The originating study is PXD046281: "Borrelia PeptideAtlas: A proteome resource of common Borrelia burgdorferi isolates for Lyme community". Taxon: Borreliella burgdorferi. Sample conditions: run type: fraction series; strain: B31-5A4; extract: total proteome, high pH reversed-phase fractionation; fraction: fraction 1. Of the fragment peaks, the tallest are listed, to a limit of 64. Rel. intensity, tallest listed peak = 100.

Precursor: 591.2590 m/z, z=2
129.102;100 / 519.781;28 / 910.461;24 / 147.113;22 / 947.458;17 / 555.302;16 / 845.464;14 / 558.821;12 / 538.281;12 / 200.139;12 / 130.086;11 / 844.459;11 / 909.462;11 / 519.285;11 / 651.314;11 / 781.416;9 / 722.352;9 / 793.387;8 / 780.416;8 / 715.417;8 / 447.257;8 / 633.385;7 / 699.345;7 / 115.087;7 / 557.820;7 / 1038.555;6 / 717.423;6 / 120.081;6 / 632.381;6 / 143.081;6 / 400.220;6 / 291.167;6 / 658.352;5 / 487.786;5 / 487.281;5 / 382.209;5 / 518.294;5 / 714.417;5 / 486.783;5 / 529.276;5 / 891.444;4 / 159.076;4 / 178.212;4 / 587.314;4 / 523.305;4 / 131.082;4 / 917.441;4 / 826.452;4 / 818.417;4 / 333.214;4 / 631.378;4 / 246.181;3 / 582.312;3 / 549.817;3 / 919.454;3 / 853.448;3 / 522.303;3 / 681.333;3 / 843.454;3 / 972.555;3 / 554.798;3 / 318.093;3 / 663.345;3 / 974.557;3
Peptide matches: unassigned